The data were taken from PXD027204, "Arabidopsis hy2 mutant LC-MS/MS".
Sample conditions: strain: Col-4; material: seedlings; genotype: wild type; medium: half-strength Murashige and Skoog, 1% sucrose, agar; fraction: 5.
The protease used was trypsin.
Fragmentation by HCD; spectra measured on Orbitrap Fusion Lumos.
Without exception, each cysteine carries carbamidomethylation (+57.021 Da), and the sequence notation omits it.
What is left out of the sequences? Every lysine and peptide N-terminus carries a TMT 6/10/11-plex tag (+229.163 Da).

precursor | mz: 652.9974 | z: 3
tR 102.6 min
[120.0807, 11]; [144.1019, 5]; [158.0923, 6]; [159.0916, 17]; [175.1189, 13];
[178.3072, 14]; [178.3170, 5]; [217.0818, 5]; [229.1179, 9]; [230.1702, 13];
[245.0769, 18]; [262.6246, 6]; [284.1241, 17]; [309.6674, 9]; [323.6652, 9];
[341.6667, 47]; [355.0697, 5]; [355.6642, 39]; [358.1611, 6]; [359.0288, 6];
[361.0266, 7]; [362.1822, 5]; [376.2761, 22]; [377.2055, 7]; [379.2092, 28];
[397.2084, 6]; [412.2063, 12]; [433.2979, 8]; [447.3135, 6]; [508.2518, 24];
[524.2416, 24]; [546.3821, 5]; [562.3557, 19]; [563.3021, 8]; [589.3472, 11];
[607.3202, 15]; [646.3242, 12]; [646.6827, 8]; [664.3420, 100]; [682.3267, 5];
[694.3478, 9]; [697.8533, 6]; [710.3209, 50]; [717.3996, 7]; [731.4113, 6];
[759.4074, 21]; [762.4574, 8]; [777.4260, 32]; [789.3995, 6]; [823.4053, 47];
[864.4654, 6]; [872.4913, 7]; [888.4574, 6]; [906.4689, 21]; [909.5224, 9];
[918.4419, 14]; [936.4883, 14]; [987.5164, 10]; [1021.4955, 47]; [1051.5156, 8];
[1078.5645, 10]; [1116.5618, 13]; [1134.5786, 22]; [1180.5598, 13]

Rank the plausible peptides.
M[Oxidation]M[Oxidation]WLIDELGVEGFR
Certainty: secure

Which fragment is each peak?
120.0807 (imm F) | 158.0923 (y1-NH3) | 159.0916 (imm W) | 175.1189 (y1) | 217.0818 (DE-CO internal) | 229.1179 (ID internal) | 230.1702 (whole tag) | 245.0769 (DE internal) | 358.1611 (IDE internal) | 362.1822 (y3-NH3) | 377.2055 (b1) | 379.2092 (y3) | 508.2518 (y4) | 524.2416 (b2) | 607.3202 (y5) | 646.3242 (b3-CH4SO) | 664.3420 (y6) | 682.3267 (a3) | 710.3209 (b3) | 759.4074 (b4-CH4SO) | 777.4260 (y7) | 823.4053 (b4) | 872.4913 (b5-CH4SO) | 888.4574 (y8-H2O) | 906.4689 (y8) | 936.4883 (b5) | 987.5164 (b6-CH4SO) | 1021.4955 (y9) | 1051.5156 (b6) | 1116.5618 (y10-H2O) | 1134.5786 (y10) | 1180.5598 (b7)

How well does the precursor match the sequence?
Expected m/z 652.9969; deviation +0.8 ppm.